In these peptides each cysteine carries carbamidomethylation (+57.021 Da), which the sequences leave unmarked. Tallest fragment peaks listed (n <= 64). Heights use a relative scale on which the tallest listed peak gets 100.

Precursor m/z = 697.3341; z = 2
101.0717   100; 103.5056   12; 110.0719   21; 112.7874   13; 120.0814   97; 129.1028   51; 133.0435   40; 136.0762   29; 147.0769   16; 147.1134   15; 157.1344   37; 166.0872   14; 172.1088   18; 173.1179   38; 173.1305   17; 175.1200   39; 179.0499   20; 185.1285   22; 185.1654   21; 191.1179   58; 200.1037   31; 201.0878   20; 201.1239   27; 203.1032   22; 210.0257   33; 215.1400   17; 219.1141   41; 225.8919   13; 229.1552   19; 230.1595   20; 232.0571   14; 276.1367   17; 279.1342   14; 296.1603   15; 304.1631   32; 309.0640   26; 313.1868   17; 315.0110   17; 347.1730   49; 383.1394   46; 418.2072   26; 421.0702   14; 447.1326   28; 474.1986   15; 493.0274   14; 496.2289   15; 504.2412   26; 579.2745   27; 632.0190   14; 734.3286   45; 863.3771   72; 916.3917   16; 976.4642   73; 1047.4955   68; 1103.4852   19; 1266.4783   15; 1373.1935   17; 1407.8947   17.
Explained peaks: 101.0717 immonium Q, 120.0814 immonium F, 976.4642 y8, 863.3771 y7, 1047.4955 y9, 191.1179 a2, 347.1730 b3, 734.3286 y6, 219.1141 b2, 175.1200 y1, 304.1631 y2, 579.2745 y10-H2O^2+, 504.2412 y4, 418.2072 b4, 313.1868 internal QAL
Candidate peptides:
1. AFQALETEAEER | very strong
Modifications: none; Molecular formula: C59H92N16O23; Calculated monoisotopic mass: 1392.6521 Da; Mass error: +1.1 ppm; Share of listed intensity explained: 46%; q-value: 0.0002; Organism: Marchantia polymorpha; Precursor neutral mass: 1392.654 Da; Residues whose order the peaks leave open: A1-F2, T7-E8, A9-E10

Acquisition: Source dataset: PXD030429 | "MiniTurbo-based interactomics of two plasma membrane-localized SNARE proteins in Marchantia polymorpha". The sample under study is from Marchantia polymorpha. Proteins were digested with trypsin. These are HCD spectra acquired on Q Exactive.